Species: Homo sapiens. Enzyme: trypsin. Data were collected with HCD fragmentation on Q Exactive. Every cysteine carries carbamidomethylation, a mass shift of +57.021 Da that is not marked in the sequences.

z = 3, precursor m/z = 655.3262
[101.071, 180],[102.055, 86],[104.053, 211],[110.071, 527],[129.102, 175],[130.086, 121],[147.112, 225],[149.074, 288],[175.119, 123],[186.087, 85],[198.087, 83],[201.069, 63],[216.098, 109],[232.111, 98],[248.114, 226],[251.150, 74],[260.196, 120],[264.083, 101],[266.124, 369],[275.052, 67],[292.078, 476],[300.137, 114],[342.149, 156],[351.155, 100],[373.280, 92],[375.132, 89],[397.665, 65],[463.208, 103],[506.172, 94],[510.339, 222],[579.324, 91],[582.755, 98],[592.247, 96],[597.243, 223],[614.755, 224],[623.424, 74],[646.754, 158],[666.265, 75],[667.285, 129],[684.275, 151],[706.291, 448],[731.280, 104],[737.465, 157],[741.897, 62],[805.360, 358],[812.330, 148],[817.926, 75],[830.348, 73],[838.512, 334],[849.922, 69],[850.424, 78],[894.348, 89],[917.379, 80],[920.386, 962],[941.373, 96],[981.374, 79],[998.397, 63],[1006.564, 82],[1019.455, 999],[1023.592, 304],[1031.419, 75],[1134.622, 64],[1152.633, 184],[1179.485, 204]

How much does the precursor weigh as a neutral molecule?
1962.957 Da, which is the difference m/z − 1.00728 multiplied by 3.

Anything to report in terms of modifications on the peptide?
Reportable modification: yes; oxidation on M6.

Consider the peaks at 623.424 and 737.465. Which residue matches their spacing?
The gap comes to 114.041. The residue that fits is asparagine (N), residue mass 114.043.

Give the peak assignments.
147.112: y1 | 260.196: y2 | 373.280: y3 | 510.339: y4 | 623.424: y5 | 737.465: y6 | 838.512: y7 | 1023.592: y9 | 1152.633: y10 | 849.922: y15++ | 266.124: b3 | 597.243: b6 | 684.275: b7 | 812.330: b8 | 941.373: b9 | 998.397: b10 | 129.102: y1-H2O | 130.086: y1-NH3 | 1006.564: y9-NH3 | 1134.622: y10-H2O | 817.926: y15-CH4SO++ | 248.114: b3-H2O | 666.265: b7-H2O | 397.665: b8-H2O++ | 981.374: b10-NH3 | 101.071: a2 | 102.055: immonium E | 104.053: immonium M | 110.071: immonium H | 850.424: y15++ isotope

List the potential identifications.
GAHPSM[Oxidation]SQEGQTNLHLLK [almost certain, 99%]
Another precursor seems to contribute: MCVDVNECQR/2 at m/z 655.77, with 175.119: y1 | 292.078: b2 | 463.208: y3 | 506.172: b4 | 592.247: y4 | 706.291: y5 | 805.360: y6 | 920.386: y7 | 1019.455: y8 | 1179.485: y9